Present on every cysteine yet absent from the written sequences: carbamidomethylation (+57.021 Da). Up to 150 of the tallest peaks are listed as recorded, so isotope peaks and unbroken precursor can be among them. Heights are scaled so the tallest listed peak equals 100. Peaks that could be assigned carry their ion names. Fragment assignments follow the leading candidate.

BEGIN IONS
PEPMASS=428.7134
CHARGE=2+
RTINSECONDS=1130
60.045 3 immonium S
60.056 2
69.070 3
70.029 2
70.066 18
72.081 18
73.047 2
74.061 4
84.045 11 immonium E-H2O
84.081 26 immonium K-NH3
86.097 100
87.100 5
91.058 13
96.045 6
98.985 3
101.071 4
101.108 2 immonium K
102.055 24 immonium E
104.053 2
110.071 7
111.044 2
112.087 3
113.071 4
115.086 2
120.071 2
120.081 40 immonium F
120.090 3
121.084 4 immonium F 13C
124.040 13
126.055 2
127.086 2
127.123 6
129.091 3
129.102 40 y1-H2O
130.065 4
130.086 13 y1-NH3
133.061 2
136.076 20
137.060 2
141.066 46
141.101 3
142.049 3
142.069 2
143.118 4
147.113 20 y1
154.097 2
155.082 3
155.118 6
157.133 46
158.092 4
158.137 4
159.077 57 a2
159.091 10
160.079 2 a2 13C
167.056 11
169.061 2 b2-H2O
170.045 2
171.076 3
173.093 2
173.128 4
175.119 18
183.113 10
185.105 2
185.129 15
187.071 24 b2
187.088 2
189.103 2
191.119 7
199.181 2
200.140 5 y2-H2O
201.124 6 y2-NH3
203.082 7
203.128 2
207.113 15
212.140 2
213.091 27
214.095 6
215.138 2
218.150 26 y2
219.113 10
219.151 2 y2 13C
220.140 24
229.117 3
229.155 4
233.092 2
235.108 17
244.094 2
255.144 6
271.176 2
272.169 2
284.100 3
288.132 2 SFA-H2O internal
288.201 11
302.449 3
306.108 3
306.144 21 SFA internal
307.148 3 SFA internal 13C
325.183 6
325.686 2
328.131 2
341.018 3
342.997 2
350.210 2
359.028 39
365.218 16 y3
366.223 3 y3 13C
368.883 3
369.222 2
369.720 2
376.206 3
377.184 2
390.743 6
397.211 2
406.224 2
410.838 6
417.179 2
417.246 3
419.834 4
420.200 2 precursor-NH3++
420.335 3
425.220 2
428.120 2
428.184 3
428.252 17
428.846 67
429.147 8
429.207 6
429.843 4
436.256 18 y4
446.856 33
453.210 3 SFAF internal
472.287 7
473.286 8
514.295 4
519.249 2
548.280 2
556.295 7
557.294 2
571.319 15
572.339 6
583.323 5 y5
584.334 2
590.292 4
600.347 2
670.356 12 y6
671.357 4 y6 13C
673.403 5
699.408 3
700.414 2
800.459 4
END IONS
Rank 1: GESFAFAK 99%
Modified residues: none
Formula: C40H57N9O12
Theoretical neutral mass: 855.4127 Da
Intensity explained: 30%
Bond coverage: 6 of 7
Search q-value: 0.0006
From protein: SCF-associated factor 1 (SAF1, P38352)
Protein positions: 443-450

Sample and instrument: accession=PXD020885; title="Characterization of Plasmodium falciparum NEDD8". Species of origin: Saccharomyces cerevisiae. Conditions of this sample: strain: BY4741; material: anti-HA immunoprecipitate of cell lysate; genotype: rub1 deletion expressing HA-tagged yeast Rub1; treatment: anti-HA immunoprecipitation; medium: YPD; extract: in-gel tryptic digest. The sample was digested using trypsin. The spectra come from Q Exactive HF, and fragmentation was by HCD.